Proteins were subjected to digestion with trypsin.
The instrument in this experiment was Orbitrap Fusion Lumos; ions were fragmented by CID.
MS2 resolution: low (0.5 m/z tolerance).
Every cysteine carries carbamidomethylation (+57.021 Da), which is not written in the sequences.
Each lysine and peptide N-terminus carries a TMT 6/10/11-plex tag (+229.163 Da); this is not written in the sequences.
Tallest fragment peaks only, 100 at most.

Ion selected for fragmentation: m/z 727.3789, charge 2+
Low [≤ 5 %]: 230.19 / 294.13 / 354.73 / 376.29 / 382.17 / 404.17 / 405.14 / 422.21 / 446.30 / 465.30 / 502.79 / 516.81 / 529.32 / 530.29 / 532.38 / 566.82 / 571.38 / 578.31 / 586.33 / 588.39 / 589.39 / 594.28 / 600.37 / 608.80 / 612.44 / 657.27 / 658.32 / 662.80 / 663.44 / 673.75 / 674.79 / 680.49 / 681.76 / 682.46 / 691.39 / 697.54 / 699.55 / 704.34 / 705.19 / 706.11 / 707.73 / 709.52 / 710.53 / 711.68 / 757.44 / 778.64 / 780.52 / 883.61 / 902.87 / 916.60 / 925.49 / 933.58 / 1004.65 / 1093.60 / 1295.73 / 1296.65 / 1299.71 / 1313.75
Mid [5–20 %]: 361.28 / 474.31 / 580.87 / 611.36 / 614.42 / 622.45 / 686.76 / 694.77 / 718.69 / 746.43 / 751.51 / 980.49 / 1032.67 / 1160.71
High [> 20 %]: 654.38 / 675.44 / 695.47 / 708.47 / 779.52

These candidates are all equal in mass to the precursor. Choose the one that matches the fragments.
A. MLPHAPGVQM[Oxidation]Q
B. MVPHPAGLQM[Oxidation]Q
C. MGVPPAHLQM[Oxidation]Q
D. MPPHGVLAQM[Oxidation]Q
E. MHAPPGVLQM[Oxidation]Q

MLPHAPGVQM[Oxidation]Q (A). For the b and y ions, the match counts are 19 for A, 11 for B, 11 for C, 10 for D and 11 for E.

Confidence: 99%
Assignments: y2 = 294.13, b1 = 361.28, y3-18 = 404.17, y3 = 422.21, b2 = 474.31, b9^2 = 580.87, b10^2 = 654.38, y6-17 = 658.32, y6 = 675.44, a4 = 680.49, b4-17 = 691.39, b4 = 708.47, b4 13C = 709.52, precursor-18^2 = 718.69, y7 = 746.43, a5 = 751.51, b5 = 779.52, b5 13C = 780.52, y9 = 980.49, b8 = 1032.67, y10 = 1093.60, b9 = 1160.71